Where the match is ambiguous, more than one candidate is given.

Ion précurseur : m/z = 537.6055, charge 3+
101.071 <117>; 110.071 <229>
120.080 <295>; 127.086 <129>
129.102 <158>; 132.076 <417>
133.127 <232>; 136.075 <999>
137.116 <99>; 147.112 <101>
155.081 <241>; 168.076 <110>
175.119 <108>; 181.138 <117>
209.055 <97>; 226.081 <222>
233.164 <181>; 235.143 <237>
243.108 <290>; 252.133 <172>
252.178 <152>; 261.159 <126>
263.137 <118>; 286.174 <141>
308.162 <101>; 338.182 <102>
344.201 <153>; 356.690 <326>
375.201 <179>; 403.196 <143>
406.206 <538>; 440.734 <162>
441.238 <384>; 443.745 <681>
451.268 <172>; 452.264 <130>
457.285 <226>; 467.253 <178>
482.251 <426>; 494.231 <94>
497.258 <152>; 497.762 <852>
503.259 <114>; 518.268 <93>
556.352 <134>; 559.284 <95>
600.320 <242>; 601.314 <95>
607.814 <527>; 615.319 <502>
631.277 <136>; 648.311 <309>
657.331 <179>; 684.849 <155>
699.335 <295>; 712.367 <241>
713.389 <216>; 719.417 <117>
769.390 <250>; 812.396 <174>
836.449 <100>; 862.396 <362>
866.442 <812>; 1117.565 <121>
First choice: NQPGPPGPPGPPGSAGAR
Conf.: very strong
Molecular formula: C69H107N23O22
Monoisotopic mass: 1609.7961 Da
From protein: Collagen alpha-1(XII) chain (COL12A1, Q99715)
Protein positions: 2939-2956
Neutral mass: 1609.795 Da
What each peak is: 866.442 is y10, 406.206 is internal PGPPG, 607.814 is y14²⁺, 615.319 is y7, 482.251 is y11²⁺, 356.690 is y8²⁺, 648.311 is b7, 243.108 is b2, 769.390 is y9, 712.367 is y8, 226.081 is b2-NH3, 252.133 is internal PGP, 684.849 is y16²⁺, 631.277 is b7-NH3, 1117.565 is y13, 101.071 is immonium Q, 503.259 is internal PGPPGP, 175.119 is y1, 308.162 is y7²⁺, 559.284 is y13²⁺, 494.231 is b5, 518.268 is y6

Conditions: In terms of species, the sample is from Homo sapiens. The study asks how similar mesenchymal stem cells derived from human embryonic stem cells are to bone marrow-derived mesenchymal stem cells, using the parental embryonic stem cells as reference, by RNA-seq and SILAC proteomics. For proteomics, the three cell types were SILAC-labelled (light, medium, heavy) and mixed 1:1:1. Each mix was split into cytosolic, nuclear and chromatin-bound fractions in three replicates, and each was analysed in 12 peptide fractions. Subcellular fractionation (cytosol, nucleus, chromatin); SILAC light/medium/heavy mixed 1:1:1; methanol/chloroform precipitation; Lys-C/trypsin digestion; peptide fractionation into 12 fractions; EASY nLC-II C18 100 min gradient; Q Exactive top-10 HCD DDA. Recorded for this sample: material: cultured cells; method: SILAC triplex (light, medium, heavy), Q Exactive HCD DDA; mixed cell types: embryonic stem cells, embryonic stem cell-derived MSC, bone marrow-derived MSC; extract: nuclear protein fraction; fraction: 11. The proteins had been digested by trypsin. Fragmentation mode: HCD.